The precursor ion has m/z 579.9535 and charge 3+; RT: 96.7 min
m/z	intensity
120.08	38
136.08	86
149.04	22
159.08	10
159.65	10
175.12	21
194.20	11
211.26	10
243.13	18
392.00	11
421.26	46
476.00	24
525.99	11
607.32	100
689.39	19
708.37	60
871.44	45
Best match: FGTGYVIEYTGEVFR, fairly confident
Calculated monoisotopic mass: 1736.8410 Da | Backbone bonds with an ion: 5 of 14 | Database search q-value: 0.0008 | From protein: 3-isopropylmalate dehydratase large subunit (leuC, P80858) | Location: 195-209 | Protein's organism: Bacillus subtilis | Measured neutral mass: 1736.839 Da
Assigned peaks:
120.08	38	immonium F
136.08	86	immonium Y
149.04	22	?
159.08	10	internal-GT
159.65	10	?
175.12	21	y1
194.20	11	?
211.26	10	?
243.13	18	internal-IE
392.00	11	?
421.26	46	y3
476.00	24	?
525.99	11	?
607.32	100	y5
689.39	19	?
708.37	60	y6
871.44	45	y7

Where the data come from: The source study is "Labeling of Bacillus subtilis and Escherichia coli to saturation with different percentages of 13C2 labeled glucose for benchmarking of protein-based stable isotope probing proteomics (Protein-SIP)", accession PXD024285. Organisms in this study: Escherichia coli and Bacillus subtilis subsp. subtilis 6051-HGW. Benchmark for protein-based stable isotope probing: Escherichia coli and Bacillus subtilis pure cultures were grown to saturation labeling with glucose in which 0 to 10% was replaced by single-carbon labeled 13C2 glucose (eight levels, triplicate cultures). Proteomes were measured to test algorithms estimating 13C content of peptides. Recorded for this sample: strain: ATCC 6051; material: cells; medium: Bacillus minimal medium with glucose; treatment: glucose-2-13C labeling; dose: 0% 13C2 glucose (natural abundance). The peptides come from proteins digested with trypsin. The spectra come from Q Exactive Plus, and fragmentation was by HCD.